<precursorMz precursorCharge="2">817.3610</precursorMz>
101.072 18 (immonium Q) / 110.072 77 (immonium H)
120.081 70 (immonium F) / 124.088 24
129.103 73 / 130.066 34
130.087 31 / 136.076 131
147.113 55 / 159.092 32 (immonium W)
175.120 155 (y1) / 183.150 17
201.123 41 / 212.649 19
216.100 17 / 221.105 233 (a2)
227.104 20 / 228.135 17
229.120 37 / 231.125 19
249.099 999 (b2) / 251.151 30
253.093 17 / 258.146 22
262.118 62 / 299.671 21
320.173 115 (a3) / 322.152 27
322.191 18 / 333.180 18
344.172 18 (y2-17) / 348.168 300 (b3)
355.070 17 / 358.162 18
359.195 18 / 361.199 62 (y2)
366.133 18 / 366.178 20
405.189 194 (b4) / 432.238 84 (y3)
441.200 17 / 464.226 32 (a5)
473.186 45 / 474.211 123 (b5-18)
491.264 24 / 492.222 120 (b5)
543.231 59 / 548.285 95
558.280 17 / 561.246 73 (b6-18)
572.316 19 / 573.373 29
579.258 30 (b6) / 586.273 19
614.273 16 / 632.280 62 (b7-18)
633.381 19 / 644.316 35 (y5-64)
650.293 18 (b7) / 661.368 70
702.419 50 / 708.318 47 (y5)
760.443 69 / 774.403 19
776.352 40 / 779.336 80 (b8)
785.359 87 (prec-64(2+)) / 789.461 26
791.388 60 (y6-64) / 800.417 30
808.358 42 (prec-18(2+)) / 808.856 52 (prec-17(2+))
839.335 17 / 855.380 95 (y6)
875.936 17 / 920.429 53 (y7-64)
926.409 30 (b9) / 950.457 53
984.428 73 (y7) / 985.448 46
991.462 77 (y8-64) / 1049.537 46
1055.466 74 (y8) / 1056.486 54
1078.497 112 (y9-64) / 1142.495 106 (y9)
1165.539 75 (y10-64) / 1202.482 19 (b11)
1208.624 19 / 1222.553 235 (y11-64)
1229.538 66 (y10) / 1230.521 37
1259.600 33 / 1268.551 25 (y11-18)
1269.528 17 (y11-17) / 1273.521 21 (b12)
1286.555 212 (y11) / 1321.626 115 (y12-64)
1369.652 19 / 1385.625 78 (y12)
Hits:
1) (pyro)-QHVGSSAEFM(ox)EAWR: high
Molecular formula: C71H100N20O23S; Monoisotopic mass: 1632.6991 Da; Mass error: +5.1 ppm; Matched intensity: 72%; Backbone bonds with an ion: 11 of 13; From protein: Calretinin (CALB2, P22676); Location: 104-117; Species: Homo sapiens; Precursor neutral mass: 1632.707 Da; Residues the ladder does not order: Q1-H2, M10-E11

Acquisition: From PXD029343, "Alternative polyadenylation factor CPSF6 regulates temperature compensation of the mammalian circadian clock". The sample is from Homo sapiens. Experimental condition: strain: U-2 OS; material: cells. Digested with trypsin. Instrument = Q Exactive HF; fragmentation = HCD.